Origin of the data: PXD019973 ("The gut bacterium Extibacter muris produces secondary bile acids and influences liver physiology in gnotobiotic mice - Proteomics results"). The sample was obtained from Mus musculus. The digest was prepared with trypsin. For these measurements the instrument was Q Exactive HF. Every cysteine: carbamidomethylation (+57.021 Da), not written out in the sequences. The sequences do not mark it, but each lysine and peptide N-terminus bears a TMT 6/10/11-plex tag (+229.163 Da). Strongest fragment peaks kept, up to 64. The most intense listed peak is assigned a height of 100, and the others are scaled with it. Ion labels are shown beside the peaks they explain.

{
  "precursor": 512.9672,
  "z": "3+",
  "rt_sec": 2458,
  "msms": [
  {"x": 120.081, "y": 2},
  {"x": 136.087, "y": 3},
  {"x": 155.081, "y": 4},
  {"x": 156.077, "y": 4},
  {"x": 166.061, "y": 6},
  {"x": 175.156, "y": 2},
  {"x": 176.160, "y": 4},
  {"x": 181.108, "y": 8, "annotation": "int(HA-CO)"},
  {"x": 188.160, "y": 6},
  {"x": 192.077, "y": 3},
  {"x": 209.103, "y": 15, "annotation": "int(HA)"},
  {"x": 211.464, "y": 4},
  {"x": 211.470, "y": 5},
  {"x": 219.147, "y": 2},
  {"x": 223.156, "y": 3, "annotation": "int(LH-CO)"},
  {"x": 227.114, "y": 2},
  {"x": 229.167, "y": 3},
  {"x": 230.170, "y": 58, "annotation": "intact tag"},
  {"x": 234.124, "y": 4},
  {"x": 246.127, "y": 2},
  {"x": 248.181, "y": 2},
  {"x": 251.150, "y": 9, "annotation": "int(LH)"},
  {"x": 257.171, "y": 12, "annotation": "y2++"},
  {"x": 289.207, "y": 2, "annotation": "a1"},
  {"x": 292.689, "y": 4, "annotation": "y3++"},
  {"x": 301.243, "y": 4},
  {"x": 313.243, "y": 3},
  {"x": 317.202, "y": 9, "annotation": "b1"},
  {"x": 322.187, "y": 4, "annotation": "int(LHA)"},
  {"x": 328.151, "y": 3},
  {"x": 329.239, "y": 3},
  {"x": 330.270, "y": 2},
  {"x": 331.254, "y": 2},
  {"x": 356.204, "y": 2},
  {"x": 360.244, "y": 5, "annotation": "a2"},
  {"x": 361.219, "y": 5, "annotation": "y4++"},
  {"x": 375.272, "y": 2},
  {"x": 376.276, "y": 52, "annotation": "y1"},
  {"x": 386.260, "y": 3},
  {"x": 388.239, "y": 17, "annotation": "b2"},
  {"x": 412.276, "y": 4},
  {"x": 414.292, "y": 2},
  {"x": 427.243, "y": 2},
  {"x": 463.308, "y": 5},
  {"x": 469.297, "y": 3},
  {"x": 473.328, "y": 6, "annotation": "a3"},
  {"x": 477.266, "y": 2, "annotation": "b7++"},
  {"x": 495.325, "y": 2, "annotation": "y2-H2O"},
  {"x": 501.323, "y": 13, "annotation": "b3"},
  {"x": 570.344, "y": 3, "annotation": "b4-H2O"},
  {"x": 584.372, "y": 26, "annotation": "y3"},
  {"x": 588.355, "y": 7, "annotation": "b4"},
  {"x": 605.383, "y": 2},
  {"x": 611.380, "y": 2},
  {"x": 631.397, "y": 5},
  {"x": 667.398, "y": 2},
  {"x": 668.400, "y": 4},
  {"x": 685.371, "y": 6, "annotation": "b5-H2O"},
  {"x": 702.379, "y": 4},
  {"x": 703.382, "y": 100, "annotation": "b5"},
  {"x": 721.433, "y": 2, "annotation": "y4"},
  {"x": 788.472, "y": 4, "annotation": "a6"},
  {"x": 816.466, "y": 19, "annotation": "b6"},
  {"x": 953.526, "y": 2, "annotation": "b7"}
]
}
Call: SALSDLHAHK (99%)
Modifications: only the fixed ones; Chemical formula: C62[13C]8H115N17[15N]2O19; Monoisotopic mass: 1535.8826 Da; Bond coverage: 9 of 9; Precursor neutral mass: 1535.880 Da; Order taken from the database: none